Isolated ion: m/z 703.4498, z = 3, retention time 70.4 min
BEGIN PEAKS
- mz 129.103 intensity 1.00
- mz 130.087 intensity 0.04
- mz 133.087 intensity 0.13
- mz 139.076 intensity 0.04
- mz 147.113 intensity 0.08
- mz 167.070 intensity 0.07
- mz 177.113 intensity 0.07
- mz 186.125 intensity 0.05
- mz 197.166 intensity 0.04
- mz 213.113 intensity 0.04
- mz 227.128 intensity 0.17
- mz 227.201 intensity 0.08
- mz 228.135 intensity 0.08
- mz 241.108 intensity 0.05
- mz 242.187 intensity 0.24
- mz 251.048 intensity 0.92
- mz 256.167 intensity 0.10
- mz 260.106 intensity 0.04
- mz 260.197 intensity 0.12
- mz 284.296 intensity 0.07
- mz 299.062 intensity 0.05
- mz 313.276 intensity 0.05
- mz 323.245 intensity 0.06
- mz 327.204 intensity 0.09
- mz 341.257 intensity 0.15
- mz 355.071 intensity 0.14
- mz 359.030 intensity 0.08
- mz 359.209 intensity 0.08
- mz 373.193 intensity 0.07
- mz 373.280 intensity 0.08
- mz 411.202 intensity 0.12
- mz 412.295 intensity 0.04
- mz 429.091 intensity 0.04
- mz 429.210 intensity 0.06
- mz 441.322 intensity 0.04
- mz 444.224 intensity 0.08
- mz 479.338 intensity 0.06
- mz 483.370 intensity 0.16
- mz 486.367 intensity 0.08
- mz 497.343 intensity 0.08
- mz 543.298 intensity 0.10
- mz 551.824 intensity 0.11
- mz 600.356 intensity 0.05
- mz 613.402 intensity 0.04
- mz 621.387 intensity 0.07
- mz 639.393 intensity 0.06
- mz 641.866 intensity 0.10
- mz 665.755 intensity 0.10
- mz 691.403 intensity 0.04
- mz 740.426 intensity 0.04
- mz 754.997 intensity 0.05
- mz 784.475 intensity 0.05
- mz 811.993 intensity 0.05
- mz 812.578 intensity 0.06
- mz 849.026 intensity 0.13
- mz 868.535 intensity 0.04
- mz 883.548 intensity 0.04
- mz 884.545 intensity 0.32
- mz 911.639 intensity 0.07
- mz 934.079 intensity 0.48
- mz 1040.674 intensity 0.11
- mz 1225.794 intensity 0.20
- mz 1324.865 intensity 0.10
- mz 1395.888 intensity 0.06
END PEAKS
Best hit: LKVAGMLAVGKEVNLVLLLK, near certain, 99%
Mods: none
Molecular formula: C98H178N24O24S
Calculated monoisotopic mass: 2107.3167 Da
Error: +5.2 ppm
Intensity explained: 54%
Backbone bonds with an ion: 14 of 19
Protein match: Protein-glutamine gamma-glutamyltransferase E (TGM3, Q08188)
Protein's organism: Homo sapiens
Order not shown by the fragments: G5-M6, G10-K11, V13-V16
Ions assigned: 129.103 y1-H2O | 130.087 y1-NH3 | 147.113 y1 | 228.135 VAG internal | 242.187 b2 | 260.106 AGM internal | 260.197 y2 | 323.245 b3-H2O | 327.204 VNL internal | 341.257 b3 | 373.193 AGML internal | 373.280 y3 | 412.295 b4 | 486.367 y4 | 600.356 b6 | 613.402 y11++ | 665.755 y19+++ | 754.997 y14++ | 784.475 b8 | 811.993 b16++ | 849.026 y16++ | 868.535 b17++ | 883.548 b9 | 884.545 y17++ | 911.639 y8 | 934.079 y18++ | 1040.674 y9 | 1225.794 y11 | 1324.865 y12 | 1395.888 y13

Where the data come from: Species: Homo sapiens. Digestion of the proteins employed trypsin. For these spectra the fragmentation method was HCD.